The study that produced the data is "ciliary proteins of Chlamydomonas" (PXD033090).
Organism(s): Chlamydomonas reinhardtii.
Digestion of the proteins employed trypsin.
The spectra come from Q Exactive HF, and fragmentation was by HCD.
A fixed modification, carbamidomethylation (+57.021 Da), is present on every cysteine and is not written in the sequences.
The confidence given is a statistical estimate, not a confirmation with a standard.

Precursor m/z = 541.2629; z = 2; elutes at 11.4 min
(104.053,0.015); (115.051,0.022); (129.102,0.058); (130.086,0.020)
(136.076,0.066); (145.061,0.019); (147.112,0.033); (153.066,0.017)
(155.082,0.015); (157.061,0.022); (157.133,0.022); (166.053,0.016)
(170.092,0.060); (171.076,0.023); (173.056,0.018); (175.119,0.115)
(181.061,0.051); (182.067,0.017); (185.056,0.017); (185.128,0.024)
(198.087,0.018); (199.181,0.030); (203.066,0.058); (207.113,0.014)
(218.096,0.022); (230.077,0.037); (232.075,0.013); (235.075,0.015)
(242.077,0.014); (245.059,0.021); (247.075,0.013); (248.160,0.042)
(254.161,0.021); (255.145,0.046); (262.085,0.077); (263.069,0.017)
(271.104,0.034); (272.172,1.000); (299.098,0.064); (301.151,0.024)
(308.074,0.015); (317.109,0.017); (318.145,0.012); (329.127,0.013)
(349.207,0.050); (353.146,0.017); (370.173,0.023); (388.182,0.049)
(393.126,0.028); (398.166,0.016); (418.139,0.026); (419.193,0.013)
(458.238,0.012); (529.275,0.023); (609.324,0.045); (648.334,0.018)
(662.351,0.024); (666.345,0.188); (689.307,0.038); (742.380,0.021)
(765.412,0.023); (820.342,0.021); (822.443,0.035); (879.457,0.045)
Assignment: SN(deam)GGVGPYTTK (confidence 0.98)
Monoisotopic mass: 1080.5088 Da | From protein: Flagellar associated protein (fap144, A8JG37) | Protein positions: 131-141 | Organism: Chlamydomonas reinhardtii | Precursor neutral mass: 1080.511 Da | Order not shown by the fragments: S1-N2, P7-Y8
Annotated peaks:
* 129.102 = y1-H2O+
* 130.086 = y1-NH3+
* 136.076 = imm(Y)
* 147.112 = y1+
* 185.056 = b2-H2O+
* 203.066 = b2+
* 230.077 = internal N(deam)GG
* 242.077 = b3-H2O+
* 248.160 = y2+
* 299.098 = b4-H2O+
* 317.109 = b4+
* 318.145 = internal GPY
* 349.207 = y3+
* 398.166 = b5-H2O+
* 419.193 = internal GPYT
* 609.324 = y5+
* 648.334 = y6-H2O+
* 666.345 = y6+
* 765.412 = y7+
* 822.443 = y8+
* 879.457 = y9+